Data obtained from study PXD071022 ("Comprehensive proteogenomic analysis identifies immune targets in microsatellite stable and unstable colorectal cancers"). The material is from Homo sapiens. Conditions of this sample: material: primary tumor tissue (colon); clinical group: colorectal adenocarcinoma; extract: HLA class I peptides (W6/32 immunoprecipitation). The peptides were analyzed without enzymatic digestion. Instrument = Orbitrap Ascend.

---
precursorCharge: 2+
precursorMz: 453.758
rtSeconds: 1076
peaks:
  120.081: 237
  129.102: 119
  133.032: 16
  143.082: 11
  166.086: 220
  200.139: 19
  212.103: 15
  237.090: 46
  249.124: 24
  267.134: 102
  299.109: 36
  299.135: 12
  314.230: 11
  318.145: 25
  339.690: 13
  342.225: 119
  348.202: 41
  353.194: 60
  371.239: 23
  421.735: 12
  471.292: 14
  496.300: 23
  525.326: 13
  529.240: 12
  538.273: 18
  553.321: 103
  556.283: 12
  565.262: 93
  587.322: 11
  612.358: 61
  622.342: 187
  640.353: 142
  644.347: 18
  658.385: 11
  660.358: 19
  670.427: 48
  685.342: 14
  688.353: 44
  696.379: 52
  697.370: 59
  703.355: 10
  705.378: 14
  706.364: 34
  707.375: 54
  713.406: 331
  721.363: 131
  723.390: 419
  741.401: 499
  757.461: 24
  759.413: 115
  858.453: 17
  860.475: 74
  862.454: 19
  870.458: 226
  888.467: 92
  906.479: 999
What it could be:
* AKTKAAVSM (probable)
Calculated monoisotopic mass: 905.5004 Da
Share of listed intensity explained: 4%
Bond coverage: 3 of 8
Source protein: MBT domain-containing protein 1 (MBTD1, Q05BQ5)
Organism: Homo sapiens
Precursor neutral mass: 905.501 Da
Residues whose order the peaks leave open: A1-K2, T3-V7
Ions assigned:
707.375  y7
670.427  b7
237.090  y2
318.145  y3-H2O
757.461  b8
200.139  b2
Looks chimeric with: GKRPGGSTF [z=2] - y1 166.086, y2 267.134, b3 342.225, b5 496.300, b6 553.321, y6 565.262, b7 640.353, y7 721.363, b8 741.401